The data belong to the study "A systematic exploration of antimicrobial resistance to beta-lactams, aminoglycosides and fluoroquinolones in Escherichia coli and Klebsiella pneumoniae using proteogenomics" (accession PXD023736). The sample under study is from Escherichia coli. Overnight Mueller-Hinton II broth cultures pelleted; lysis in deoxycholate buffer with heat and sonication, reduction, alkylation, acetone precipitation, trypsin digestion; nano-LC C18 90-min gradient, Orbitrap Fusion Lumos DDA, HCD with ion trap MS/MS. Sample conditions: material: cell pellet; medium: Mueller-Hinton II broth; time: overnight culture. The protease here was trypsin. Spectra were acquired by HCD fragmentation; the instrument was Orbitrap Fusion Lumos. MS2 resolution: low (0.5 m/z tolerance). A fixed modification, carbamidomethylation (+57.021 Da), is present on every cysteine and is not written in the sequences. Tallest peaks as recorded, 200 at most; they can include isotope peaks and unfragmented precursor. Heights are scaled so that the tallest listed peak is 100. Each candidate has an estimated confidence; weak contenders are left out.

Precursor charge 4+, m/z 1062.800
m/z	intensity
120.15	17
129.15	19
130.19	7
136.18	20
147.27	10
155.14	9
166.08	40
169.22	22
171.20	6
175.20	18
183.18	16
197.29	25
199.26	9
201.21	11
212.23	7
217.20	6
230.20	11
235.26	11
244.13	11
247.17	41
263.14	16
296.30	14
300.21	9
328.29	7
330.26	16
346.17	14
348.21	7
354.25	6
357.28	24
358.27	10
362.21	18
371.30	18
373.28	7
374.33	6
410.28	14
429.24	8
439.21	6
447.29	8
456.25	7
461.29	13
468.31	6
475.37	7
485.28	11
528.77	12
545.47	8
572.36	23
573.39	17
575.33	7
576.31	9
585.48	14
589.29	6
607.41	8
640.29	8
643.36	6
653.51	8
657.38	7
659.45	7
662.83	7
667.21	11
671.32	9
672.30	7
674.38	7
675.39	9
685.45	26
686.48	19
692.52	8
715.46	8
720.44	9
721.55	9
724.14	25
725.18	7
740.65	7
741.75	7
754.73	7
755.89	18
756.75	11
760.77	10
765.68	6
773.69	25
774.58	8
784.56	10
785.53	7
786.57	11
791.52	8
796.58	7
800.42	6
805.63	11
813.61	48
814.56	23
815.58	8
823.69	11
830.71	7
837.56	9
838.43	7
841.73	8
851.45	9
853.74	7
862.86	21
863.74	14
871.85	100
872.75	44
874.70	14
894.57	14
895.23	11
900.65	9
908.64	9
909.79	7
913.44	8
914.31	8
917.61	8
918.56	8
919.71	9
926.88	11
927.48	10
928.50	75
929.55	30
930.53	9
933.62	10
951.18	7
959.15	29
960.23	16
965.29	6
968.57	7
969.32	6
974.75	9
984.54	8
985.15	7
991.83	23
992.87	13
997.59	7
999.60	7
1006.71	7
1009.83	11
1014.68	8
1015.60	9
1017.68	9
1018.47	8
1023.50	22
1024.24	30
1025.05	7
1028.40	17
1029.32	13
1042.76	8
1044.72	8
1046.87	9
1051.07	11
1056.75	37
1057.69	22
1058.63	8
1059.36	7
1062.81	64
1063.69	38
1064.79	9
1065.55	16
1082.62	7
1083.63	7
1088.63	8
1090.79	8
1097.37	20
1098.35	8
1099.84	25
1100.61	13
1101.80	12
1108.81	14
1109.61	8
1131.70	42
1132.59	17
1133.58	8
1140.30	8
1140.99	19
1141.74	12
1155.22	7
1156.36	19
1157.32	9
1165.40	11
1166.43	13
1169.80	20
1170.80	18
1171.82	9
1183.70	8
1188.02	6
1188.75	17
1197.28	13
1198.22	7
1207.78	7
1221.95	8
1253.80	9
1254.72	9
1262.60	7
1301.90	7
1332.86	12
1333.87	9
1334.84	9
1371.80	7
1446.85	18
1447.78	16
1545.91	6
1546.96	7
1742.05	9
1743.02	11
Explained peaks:
871.85,y15^2+
928.50,y8
813.61,y7
1131.70,b20-H2O^2+
247.17,b2
1056.75,y9
929.55,y8 iso1
959.15,b17^2+
685.45,y6
572.36,y5
814.56,y7 iso1
1023.50,b18^2+
1057.69,y9 iso1
136.18,Imm-Y
1169.80,y10
175.20,y1
755.89,b14^2+
1170.80,y10 iso1
371.30,y3
120.15,Imm-F
894.57,b16^2+
346.17,b3
1197.28,b21^2+
1332.86,y11
823.69,y14^2+
1743.02,y15
485.28,y4
1253.80,b22^2+
671.32,b6
837.56,b15^2+
1333.87,y11 iso1
1014.68,b18-H2O^2+
429.24,b4-H2O
447.29,b4
328.29,b3-H2O
985.15,y17^2+
1546.96,y13
997.59,b9
643.36,a6
468.31,y4-NH3
354.25,y3-NH3
Best hit: VM[Oxidation]VTSHLGRPTEGEYNEEFSLLPVVN[Deamidated]YLKDKLSNPVR
Reliability: low
Runners-up: VM[Oxidation]VTSHLGRPTEGEYNEEFSLLPVVNYLKDKLSNPVR picked at isotope +1 (low); VM[Oxidation]VTSHLGRPTEGEYN[Deamidated]EEFSLLPVVNYLKDKLSNPVR (very low)
Protein: Phosphoglycerate kinase (pgk, Q8XD03); Position in protein: 54-90; Neutral mass: 4247.171 Da